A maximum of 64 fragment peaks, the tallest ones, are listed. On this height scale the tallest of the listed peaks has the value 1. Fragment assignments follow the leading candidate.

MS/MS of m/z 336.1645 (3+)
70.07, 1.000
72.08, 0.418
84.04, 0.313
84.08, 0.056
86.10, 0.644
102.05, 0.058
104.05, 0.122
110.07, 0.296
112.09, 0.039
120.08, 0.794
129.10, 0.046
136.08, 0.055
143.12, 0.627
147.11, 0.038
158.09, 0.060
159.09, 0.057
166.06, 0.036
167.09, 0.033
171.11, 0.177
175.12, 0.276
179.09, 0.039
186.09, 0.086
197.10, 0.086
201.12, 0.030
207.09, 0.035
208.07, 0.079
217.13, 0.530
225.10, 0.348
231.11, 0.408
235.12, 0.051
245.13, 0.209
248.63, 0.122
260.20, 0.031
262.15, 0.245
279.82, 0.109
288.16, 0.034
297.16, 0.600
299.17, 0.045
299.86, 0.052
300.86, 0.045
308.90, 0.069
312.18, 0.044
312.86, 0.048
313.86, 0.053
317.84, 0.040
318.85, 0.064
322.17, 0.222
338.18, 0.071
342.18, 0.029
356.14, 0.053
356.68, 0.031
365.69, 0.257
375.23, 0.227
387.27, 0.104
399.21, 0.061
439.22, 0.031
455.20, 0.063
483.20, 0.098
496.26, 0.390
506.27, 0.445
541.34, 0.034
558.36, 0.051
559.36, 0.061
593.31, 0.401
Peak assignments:
- y1, 175.12
- y2, 262.15
- y3, 375.23
- y4, 506.27
- y5^2, 322.17
- y6^2, 365.69
- y7^2, 439.22
- y1-NH3, 158.09
- y2-NH3, 245.13
- y6-H2O^2, 356.68
- b4-H2O, 483.20
- a1, 102.05
- int SHM, 356.14
- imm. E-H2O, 84.04
- imm. L/I, 86.10
- imm. M, 104.05
- imm. H, 110.07
- imm. R-NH3, 112.09
- imm. F, 120.08
Matches:
1. EFSHMLSR - highly likely
2. EHFSFSPR - less likely
Elemental formula: C43H67N13O13S; Calculated monoisotopic mass: 1005.4702 Da; Share of listed intensity explained: 39%

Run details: organism=Homo sapiens. The digesting enzyme was trypsin. Instrument: Q Exactive HF; fragmentation: HCD.